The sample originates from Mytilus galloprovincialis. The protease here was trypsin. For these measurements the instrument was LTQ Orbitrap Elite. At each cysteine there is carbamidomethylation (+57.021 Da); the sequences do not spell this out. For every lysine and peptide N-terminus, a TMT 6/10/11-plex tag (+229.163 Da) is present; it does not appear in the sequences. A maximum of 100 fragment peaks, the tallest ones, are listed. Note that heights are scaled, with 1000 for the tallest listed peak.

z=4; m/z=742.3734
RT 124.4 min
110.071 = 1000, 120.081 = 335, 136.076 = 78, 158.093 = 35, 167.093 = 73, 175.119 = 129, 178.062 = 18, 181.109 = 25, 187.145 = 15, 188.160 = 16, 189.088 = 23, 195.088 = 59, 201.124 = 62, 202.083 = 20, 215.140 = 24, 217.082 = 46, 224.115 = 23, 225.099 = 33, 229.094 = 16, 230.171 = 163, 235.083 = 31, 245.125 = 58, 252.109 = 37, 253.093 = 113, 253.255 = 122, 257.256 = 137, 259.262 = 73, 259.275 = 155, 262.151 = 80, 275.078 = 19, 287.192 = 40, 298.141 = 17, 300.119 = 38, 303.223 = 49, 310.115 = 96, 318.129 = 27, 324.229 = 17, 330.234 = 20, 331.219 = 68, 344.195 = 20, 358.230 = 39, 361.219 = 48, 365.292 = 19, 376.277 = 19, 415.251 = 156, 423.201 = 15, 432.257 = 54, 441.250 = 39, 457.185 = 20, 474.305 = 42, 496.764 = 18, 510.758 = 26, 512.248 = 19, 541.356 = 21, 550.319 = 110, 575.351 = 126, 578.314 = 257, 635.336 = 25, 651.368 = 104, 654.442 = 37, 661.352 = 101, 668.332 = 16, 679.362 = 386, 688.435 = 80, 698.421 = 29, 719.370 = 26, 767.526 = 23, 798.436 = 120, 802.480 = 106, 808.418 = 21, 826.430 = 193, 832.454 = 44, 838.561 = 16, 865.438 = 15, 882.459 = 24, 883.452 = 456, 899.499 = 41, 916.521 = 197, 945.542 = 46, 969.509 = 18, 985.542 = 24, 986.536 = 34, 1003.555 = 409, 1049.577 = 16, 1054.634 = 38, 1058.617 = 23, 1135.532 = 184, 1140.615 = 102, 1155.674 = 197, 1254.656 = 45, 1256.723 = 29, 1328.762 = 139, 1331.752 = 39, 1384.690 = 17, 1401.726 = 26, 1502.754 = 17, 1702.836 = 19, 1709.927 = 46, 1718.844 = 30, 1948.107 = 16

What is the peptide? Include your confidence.
GAGYTFGHDISETFNHSNNLTLVSR - 99%

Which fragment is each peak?
immonium H: 110.071
b7: 883.452
y9: 1003.555
b5: 679.362
immonium F: 120.081
b4: 578.314
y8: 916.521
b6: 826.430
b9: 1135.532
tag ion: 230.171
b3: 415.251
y1: 175.119
y5: 575.351
a6: 798.436
int HD: 253.093
a4: 550.319
y7: 802.480
a5: 651.368
y10: 1140.615
b5-H2O: 661.352
int GHD: 310.115
y2: 262.151
y6: 688.435
immonium Y: 136.076
int GH-CO: 167.093
int IS: 201.124
int GH: 195.088
y2-NH3: 245.125
y3: 361.219
int SE: 217.082
y11: 1254.656
y4: 474.305
y8-NH3: 899.499
b1: 287.192
b2: 358.230
int SET-H2O: 300.119
int NH: 252.109
y1-NH3: 158.093
y9-NH3: 986.536
int HS: 225.099
y15: 1718.844
int SET: 318.129
b8^2: 510.758
y12: 1401.726
int LT: 215.140
y9-H2O: 985.542
int NH-CO: 224.115
int SE-CO: 189.088
b6-H2O: 808.418
int FGHD: 457.185
int SN: 202.083
a2: 330.234
y3-NH3: 344.195
y12-NH3: 1384.690
int NN: 229.094
b11^2: 668.332
b7-H2O: 865.438
int LT-CO: 187.145
int GHDI: 423.201

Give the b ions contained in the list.
b1, b2, b3, b4, b5, b6, b7, b8, b9 and b11.